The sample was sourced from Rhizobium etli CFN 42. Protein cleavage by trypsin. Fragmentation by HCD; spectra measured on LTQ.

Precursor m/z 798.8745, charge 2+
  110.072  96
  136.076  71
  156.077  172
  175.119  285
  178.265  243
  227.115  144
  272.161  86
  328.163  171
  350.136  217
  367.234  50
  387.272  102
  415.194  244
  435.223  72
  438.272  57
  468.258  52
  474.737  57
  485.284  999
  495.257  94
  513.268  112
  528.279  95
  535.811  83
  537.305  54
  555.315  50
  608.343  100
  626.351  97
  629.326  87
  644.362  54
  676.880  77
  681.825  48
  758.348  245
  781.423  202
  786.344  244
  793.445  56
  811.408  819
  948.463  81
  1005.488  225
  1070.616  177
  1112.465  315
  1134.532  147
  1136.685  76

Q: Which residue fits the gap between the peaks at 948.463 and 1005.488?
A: The two peaks differ by 57.025; this matches glycine (G), residue mass 57.021.

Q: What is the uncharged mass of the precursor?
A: It comes to 1595.734 Da, via (m/z − 1.00728) × 2.

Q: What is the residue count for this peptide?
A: 14 residues.

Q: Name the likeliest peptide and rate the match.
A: YADIEGHPNDPNVR [high, 99%]

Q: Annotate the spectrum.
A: 110.07 = imm(H) | 136.08 = imm(Y) | 175.12 = y_1 | 350.14 = b_3 | 468.26 = y_4-17 | 474.74 = y_8(2+) | 485.28 = y_4 | 681.83 = y_12(2+) | 758.35 = a_7 | 786.34 = b_7 | 811.41 = y_7 | 948.46 = y_8 | 1005.49 = y_9 | 1112.47 = b_10 | 1134.53 = y_10

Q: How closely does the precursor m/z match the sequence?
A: The m/z calculates to 798.8737, so the error is +1.0 ppm.

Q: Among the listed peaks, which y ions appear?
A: y1, y4, y7, y8, y9, y10 and y12.